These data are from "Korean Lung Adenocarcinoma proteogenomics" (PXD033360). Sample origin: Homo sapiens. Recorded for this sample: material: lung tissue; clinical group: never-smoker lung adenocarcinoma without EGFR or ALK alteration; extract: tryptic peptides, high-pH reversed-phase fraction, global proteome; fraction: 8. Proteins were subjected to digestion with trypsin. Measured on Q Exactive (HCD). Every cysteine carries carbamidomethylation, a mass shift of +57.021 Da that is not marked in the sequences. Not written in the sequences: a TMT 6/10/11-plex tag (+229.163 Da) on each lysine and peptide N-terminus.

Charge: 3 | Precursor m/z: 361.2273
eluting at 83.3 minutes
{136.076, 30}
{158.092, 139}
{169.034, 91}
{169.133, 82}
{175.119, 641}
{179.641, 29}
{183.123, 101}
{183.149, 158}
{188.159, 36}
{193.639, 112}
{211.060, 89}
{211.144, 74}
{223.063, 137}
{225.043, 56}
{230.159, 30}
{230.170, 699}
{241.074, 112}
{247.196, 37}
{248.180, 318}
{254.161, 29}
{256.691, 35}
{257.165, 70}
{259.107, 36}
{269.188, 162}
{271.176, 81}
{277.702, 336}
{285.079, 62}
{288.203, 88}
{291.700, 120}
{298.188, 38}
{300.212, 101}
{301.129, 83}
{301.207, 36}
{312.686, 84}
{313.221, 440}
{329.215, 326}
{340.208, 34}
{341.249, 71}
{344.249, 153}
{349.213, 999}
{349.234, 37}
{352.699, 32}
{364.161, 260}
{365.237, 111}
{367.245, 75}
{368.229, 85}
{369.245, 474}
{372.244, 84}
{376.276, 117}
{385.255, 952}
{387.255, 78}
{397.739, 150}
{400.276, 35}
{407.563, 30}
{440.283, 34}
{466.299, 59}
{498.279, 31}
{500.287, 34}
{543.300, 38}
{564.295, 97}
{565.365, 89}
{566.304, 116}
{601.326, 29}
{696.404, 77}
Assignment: RPVDPIR (99%)
Modified residues: only the fixed ones
Elemental formula: C45[13C]4H85N14[15N]O12
Cleavages seen: 5 of 6
Ions assigned:
b4²⁺ 349.213
y3 385.255
cleaved tag 230.170
y1 175.119
b5²⁺ 397.739
y1-NH3 158.092
b3²⁺ 291.700
b1²⁺ 193.639
b3-NH3 565.365
y2 288.203
y3-NH3 368.229
y2-NH3 271.176
y6 696.404
y3-H2O 367.245
b2-NH3 466.299
b4-H2O²⁺ 340.208
y4 500.287